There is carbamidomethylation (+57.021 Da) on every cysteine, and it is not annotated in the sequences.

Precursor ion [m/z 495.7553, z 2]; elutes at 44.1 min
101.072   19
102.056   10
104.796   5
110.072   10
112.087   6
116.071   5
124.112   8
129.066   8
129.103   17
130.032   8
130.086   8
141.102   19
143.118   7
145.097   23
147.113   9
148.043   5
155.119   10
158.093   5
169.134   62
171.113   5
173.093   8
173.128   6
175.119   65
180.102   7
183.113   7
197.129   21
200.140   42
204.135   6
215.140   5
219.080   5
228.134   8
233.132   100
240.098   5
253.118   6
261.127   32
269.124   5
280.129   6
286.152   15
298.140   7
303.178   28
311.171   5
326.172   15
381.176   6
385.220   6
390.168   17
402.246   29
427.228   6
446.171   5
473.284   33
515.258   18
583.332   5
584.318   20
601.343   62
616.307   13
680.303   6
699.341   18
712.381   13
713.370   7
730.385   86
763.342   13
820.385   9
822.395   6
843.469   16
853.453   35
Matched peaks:
m/z 175.119: y1
m/z 303.178: y2
m/z 402.246: y3
m/z 473.284: y4
m/z 601.343: y5
m/z 730.385: y6
m/z 843.469: y7
m/z 261.127: b2
m/z 390.168: b3
m/z 158.093: y1-NH3
m/z 286.152: y2-NH3
m/z 385.220: y3-NH3
m/z 584.318: y5-NH3
m/z 712.381: y6-H2O
m/z 197.129: b2-CH4SO
m/z 326.172: b3-CH4SO
m/z 233.132: a2
m/z 143.118: internal AV-CO
m/z 171.113: internal AV
m/z 200.140: internal VQ-CO
m/z 228.134: internal VQ
m/z 427.228: internal QAVQ
m/z 101.072: immonium Q
m/z 102.056: immonium E
m/z 112.087: immonium R-NH3
Candidate: M(ox)LEQAVQR
Estimated probability: 0.99
Mods: oxidation on M1; Error: -0.4 ppm; Matched intensity: 62%; Bonds covered: 7 of 7

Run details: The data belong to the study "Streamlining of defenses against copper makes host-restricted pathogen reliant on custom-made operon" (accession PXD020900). The analysed material came from Bordetella bronchiseptica. The sample: material: cells; medium: Stainer-Scholte medium. Enzymatic digestion was performed using trypsin. The mass spectrometer was Q Exactive.